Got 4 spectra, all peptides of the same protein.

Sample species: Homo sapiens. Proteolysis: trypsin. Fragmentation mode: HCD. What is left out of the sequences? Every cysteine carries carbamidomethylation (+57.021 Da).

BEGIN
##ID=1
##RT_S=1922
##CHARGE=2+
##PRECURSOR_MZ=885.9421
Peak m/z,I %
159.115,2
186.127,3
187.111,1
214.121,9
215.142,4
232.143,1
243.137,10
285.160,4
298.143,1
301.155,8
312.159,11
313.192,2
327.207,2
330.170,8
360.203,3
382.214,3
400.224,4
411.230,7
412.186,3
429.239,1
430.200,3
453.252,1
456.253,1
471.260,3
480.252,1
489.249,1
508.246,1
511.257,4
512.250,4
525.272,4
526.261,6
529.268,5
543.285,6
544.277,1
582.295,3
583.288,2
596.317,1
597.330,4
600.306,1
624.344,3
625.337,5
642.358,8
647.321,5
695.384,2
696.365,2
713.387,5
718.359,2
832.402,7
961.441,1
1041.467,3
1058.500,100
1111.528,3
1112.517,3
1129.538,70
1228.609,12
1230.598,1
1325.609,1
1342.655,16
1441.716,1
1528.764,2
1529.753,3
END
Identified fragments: y_2 232.143, y_3 360.203, y_4 489.249, y_6 647.321, y_7 718.359, y_8 832.402, y_9 961.441, y_10 1058.500, y_11 1129.538, y_12 1228.609, y_13 1342.655, y_14 1441.716, y_15 1528.764, b_2 243.137, b_3 330.170, b_4 429.239, b_5 543.285, b_6 642.358, b_7 713.387, y_10-NH3 1041.467, y_11-H2O 1111.528, y_11-NH3 1112.517, b_3-H2O 312.159, b_4-H2O 411.230, b_5-H2O 525.272, b_5-NH3 526.261, b_6-H2O 624.344, b_7-H2O 695.384, b_7-NH3 696.365, a_2 215.142, internal-SV-CO 159.115, internal-VN-CO 186.127, internal-SV 187.111, internal-VN 214.121, internal-NVA 285.160, internal-APE 298.143, internal-SVN 301.155, internal-VNV 313.192, internal-NVAP 382.214, internal-SVNV 400.224, internal-APEN 412.186, internal-ESVN 430.200
Best match: IESVNVAPENAGTQ[Deamidated]QGR - fairly confident; alternatively IESVNVAPENAGTQQ[Deamidated]GR - doubtful
Same sequence; the site is what is uncertain.

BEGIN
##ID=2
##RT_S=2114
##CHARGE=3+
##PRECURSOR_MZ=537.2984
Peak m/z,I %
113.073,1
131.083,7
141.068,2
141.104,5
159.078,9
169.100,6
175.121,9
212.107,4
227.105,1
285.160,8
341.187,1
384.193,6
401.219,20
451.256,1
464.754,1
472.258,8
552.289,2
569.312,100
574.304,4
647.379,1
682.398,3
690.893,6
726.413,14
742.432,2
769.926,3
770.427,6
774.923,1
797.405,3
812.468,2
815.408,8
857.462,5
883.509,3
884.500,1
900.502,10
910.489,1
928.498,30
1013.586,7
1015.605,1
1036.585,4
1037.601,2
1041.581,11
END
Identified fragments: y_1 175.121, y_3 401.219, y_4 472.258, y_5 569.312, y_5++ 285.160, y_6 682.398, y_10 1036.585, y_12++ 647.379, y_13++ 690.893, y_14++ 726.413, y_15++ 769.926, b_2 159.078, b_6 574.304, b_9 815.408, b_10 928.498, b_10++ 464.754, b_11 1041.581, y_3-NH3 384.193, y_5-NH3 552.289, b_2-H2O 141.068, b_3-H2O 212.107, b_9-H2O 797.405, b_10-H2O 910.489, a_2 131.083, a_10 900.502, a_11 1013.586, internal-PA-CO 141.104, internal-PA 169.100, internal-PE 227.105
Best match: ASASTRPGSLLPAPER - confident

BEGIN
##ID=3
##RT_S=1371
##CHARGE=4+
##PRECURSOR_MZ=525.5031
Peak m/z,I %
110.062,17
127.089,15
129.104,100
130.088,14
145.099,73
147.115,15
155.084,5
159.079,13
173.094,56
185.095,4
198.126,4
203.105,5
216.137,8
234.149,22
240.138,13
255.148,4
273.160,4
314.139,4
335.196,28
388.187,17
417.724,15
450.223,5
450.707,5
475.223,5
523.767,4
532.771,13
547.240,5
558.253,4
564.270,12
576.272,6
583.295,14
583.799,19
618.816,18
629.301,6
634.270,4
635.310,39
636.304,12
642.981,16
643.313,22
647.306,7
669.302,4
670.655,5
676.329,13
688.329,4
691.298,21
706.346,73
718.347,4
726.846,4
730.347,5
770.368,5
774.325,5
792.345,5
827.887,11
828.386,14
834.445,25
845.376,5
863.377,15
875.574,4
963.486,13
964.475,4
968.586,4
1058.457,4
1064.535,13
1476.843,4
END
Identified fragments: y_1 147.115, y_2 234.149, y_3 335.196, y_4 450.223, y_5 564.270, y_6 635.310, y_7 706.346, y_8 834.445, y_8++ 417.724, y_9 963.486, y_10 1064.535, y_10++ 532.771, y_11++ 583.295, y_12++ 618.816, y_13++ 676.329, y_14++ 726.846, y_15++ 770.368, y_16++ 827.887, y_19+++ 642.981, b_2 173.094, b_7 647.306, b_9 863.377, y_1-H2O 129.104, y_1-NH3 130.088, y_2-H2O 216.137, y_5-NH3 547.240, y_7-H2O 688.329, y_10-H2O++ 523.767, y_14-NH3++ 718.347, b_2-H2O 155.084, b_7-H2O 629.301, b_8-H2O 730.347, b_9-H2O 845.376, a_2 145.099, internal-TG 159.079, internal-TT-H2O 185.095, internal-TT 203.105, internal-GSK-H2O 255.148, internal-GSK 273.160, internal-GSKD 388.187, y_11++ isotope 583.799, y_19+++ isotope 643.313, y_16++ isotope 828.386
Best match: ATGSKDSTDATTEKAANDTSK - confident

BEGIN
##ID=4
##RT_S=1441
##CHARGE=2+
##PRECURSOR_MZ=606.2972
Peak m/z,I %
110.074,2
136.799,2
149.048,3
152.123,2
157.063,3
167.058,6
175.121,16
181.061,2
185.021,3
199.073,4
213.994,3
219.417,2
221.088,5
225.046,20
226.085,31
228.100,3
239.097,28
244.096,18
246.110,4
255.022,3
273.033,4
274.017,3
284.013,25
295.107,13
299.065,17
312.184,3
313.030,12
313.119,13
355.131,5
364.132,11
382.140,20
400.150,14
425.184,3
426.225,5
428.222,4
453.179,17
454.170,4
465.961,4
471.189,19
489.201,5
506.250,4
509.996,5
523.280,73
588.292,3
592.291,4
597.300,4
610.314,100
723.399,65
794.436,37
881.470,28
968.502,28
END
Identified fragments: y_1 175.121, y_2 312.184, y_3 426.225, y_4 523.280, y_5 610.314, y_6 723.399, y_7 794.436, y_8 881.470, y_9 968.502, b_2 244.096, b_5 489.201, y_4-NH3 506.250, b_2-H2O 226.085, b_3-H2O 313.119, b_4-H2O 400.150, b_5-H2O 471.189, prec-H2O++ 597.300, internal-SSA-H2O 228.100, internal-SSA 246.110, Imm-H 110.074
Best match: ENSSALSPNHR - confident

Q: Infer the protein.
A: Transcription factor E2F8 (E2F8, A0AVK6).

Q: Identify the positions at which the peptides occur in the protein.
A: ATGSKDSTDATTEKAANDTSK (552-572), ASASTRPGSLLPAPER (573-588), ENSSALSPNHR (658-668), IESVNVAPENAGTQQGR (765-781).

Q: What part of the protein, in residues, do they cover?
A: The coverage comes to 65 of 867 residues, or 7%.